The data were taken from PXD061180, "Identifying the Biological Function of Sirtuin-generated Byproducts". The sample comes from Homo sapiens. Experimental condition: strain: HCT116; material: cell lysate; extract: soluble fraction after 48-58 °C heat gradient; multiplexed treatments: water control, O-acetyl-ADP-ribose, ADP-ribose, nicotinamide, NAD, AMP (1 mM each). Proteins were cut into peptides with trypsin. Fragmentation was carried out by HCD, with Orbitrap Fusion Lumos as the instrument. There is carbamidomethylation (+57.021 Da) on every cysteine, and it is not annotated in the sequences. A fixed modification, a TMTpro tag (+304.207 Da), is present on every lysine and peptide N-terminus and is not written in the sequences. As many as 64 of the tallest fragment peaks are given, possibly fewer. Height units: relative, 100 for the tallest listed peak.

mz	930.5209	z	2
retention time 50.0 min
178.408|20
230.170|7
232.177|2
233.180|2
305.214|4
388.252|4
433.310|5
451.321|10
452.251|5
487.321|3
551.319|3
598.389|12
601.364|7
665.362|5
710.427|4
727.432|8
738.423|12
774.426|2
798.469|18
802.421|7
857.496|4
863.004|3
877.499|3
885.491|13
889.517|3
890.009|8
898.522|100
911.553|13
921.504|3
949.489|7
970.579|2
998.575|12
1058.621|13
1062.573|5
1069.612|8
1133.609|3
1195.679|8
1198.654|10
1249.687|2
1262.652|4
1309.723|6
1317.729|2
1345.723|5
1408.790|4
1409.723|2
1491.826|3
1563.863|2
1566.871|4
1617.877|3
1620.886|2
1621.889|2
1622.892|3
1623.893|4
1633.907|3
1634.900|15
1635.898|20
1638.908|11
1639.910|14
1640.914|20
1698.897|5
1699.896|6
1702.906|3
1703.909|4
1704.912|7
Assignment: M(ox)VNHFIAEFK - 0.99
Modified residues: oxidation on M1; Elemental formula: C74[13C]14H136N16[15N]4O21S; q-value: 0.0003; Observed mass: 1859.027 Da
Interpreted peaks:
* 898.52 = prec-CH4SO²⁺
* 798.47 = y_4
* 1058.62 = y_6
* 911.55 = y_5
* 885.49 = b_5-CH4SO
* 998.58 = b_6-CH4SO
* 598.39 = y_2
* 738.42 = b_4-CH4SO
* 451.32 = y_1
* 1198.65 = b_8-CH4SO
* 727.43 = y_3
* 1195.68 = y_7
* 1069.61 = b_7-CH4SO
* 601.36 = b_3-CH4SO
* 949.49 = b_5
* 802.42 = b_4
* 1309.72 = y_8
* 1062.57 = b_6
* 452.25 = b_1
* 1345.72 = b_9-CH4SO
* 665.36 = b_3
* 433.31 = y_1-H2O
* 305.21 = cleaved tag
* 1408.79 = y_9
* 1262.65 = b_8
* 487.32 = b_2-CH4SO
* 1133.61 = b_7
* 551.32 = b_2
* 774.43 = a_4
* 1409.72 = b_9